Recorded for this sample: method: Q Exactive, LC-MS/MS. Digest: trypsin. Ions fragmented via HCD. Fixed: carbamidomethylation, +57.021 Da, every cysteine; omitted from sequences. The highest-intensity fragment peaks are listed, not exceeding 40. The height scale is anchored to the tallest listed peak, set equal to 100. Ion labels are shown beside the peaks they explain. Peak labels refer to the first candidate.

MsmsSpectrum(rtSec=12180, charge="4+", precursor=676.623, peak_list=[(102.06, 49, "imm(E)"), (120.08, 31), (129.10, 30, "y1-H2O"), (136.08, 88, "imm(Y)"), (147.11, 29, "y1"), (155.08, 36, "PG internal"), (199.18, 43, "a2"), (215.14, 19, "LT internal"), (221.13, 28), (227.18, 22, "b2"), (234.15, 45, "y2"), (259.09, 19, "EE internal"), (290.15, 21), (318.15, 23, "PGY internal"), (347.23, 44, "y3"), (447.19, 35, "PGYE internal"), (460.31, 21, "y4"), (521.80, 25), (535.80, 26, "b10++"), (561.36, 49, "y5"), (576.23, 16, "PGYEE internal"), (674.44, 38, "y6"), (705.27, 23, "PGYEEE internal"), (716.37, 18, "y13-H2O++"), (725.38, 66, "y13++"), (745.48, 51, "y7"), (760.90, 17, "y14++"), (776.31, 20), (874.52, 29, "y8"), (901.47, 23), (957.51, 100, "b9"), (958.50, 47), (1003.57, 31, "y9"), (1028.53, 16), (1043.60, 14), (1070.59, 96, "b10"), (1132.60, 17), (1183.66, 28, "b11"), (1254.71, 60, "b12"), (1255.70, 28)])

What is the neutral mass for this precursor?
2702.463 Da, found by subtracting 1.00728 from the m/z and multiplying the difference by 4.

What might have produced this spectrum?
* IISREVSDGIIAPGYEEEALTILSK (prob. 0.99)